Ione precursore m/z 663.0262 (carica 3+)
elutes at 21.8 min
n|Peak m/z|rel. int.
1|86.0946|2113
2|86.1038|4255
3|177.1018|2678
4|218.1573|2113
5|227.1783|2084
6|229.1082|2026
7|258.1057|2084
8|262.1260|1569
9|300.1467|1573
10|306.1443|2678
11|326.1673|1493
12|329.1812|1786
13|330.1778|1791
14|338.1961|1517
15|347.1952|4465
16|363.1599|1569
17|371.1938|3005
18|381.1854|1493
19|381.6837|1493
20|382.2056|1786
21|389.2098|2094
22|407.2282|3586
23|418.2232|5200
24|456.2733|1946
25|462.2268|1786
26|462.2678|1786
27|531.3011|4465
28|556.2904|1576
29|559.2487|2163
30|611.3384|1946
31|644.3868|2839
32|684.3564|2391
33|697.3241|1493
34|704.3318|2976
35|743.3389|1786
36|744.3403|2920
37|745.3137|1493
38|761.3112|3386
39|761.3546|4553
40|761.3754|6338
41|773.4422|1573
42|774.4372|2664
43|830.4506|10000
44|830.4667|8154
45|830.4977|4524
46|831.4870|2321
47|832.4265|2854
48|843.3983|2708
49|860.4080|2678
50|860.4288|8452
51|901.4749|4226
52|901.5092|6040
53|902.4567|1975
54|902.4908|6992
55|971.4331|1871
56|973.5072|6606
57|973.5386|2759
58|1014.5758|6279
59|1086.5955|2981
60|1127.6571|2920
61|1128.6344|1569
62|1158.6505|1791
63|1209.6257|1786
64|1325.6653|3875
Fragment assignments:
| m/z | ion |
|---|---|
| 86.0946 | L/I immonium |
| 177.1018 | a1 |
| 258.1057 | internal AGE |
| 306.1443 | b2 |
| 329.1812 | y3-H2O |
| 347.1952 | y3 |
| 363.1599 | b3 |
| 371.1938 | internal LAGE |
| 407.2282 | y8-NH3^2+ |
| 418.2232 | y4 |
| 462.2268 | b4 |
| 644.3868 | y6 |
| 704.3318 | b7 |
| 743.3389 | b8-H2O |
| 744.3403 | b8-NH3 |
| 761.3546 | b8 |
| 773.4422 | y7 |
| 830.4667 | y8 |
| 832.4265 | a9 |
| 843.3983 | b9-NH3 |
| 860.4288 | b9 |
| 901.5092 | y9 |
| 973.5072 | b10 |
| 1014.5758 | y10 |
| 1086.5955 | b11 |
| 1127.6571 | y11 |
| 1325.6653 | b14-H2O |
Peptide: [Carbamidomethyl]-FTGVGGQGVLLAGEILAEAK, 45%

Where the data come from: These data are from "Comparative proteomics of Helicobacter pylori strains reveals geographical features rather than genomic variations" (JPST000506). Conditions of this sample: organism: Helicobacter pylori. The sample was digested using trypsin.